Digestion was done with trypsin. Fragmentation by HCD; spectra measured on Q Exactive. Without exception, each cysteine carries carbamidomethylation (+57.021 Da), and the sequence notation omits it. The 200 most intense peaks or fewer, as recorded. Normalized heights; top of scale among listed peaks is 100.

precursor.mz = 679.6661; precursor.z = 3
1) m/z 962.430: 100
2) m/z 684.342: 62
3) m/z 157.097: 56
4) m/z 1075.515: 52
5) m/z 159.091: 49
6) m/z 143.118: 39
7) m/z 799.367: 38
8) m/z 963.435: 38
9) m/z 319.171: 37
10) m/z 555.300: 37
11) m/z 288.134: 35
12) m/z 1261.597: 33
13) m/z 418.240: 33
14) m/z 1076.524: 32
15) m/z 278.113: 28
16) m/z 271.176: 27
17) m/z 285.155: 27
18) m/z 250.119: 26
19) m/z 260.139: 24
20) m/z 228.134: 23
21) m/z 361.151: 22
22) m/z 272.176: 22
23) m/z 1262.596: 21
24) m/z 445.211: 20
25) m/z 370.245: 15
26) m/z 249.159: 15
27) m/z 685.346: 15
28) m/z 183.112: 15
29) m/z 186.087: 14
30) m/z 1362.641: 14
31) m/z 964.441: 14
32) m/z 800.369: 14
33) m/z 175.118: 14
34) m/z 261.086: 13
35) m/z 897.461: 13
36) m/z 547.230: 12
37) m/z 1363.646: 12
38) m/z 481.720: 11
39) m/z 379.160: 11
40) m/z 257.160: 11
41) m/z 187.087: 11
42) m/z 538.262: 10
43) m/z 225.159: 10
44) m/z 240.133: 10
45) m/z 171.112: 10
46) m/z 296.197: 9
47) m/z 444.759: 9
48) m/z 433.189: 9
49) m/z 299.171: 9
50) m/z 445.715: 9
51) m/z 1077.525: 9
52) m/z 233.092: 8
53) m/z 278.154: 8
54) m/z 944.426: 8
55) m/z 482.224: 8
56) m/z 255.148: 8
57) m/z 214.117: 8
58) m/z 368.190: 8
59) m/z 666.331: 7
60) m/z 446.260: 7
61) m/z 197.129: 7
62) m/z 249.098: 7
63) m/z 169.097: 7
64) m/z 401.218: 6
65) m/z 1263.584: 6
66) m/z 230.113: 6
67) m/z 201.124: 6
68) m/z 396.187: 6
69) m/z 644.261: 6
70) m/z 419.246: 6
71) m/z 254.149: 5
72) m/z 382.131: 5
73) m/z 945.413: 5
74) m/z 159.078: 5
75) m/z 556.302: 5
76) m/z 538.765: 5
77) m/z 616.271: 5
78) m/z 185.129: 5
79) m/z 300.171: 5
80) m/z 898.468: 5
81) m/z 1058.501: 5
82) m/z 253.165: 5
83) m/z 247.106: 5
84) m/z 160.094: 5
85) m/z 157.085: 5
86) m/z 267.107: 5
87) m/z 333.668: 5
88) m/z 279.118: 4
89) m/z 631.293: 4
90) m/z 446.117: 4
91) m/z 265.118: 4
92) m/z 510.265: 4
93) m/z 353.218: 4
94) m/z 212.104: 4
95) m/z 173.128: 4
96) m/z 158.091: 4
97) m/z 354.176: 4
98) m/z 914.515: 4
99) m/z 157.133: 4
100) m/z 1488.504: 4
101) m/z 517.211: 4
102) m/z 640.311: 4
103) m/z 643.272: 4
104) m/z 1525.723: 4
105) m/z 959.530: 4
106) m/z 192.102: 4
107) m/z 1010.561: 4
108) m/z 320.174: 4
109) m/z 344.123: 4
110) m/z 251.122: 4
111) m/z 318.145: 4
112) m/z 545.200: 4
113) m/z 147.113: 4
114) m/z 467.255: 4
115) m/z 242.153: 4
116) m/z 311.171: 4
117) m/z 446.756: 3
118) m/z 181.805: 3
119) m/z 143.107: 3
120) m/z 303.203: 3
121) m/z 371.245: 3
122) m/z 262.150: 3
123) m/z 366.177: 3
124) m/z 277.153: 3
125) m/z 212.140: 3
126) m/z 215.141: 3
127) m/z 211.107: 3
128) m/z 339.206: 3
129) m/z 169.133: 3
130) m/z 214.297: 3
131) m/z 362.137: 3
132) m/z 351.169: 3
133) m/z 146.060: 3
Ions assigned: 143.118 is internal-GI-CO; 157.097 is b(2); 158.091 is y(1)-NH3; 159.091 is immonium W; 160.094 is immonium W+i; 171.112 is internal-GI; 175.118 is y(1); 186.087 is internal-GAG; 228.134 is b(3); 247.106 is internal-YT-H2O; 249.098 is internal-EH-H2O; 249.159 is internal-IY-CO; 250.119 is internal-NY-CO; 251.122 is internal-NY-CO+i; 257.160 is a(4); 260.139 is internal-TW-CO; 262.150 is y(2); 265.118 is internal-YT; 267.107 is internal-EH; 272.176 is internal-WI-CO; 277.153 is internal-IY; 278.113 is internal-NY; 278.154 is y(5)^2; 279.118 is internal-NY+i; 285.155 is b(4); 288.134 is internal-TW; 299.171 is internal-GAGI; 300.171 is internal-WI; 319.171 is y(3); 320.174 is y(3)+i; 333.668 is y(6)-H2O^2; 361.151 is internal-NYT-H2O; 366.177 is internal-EHV; 379.160 is internal-NYT; 401.218 is y(4)-NH3; 418.240 is y(4); 419.246 is y(4)+i; 481.720 is y(8)^2; 482.224 is y(8)^2+i; 538.262 is y(9)^2; 538.765 is y(9)^2+i; 545.200 is internal-YDEH; 555.300 is y(5); 556.302 is y(5)+i; 666.331 is y(6)-H2O; 684.342 is y(6); 685.346 is y(6)+i; 799.367 is y(7); 800.369 is y(7)+i; 944.426 is y(8)-H2O; 945.413 is y(8)-NH3; 962.430 is y(8); 963.435 is y(8)+i; 964.441 is y(8)+2i; 1075.515 is y(9); 1076.524 is y(9)+i; 1077.525 is y(9)+2i; 1261.597 is y(10); 1262.596 is y(10)+i; 1362.641 is y(11); 1363.646 is y(11)+i
Sequence: VGAGINYTWIYDEHVGSR
How sure: confident
Theoretical neutral mass: 2035.9752 Da
Share of listed intensity explained: 72%
Bonds covered: 14 of 17
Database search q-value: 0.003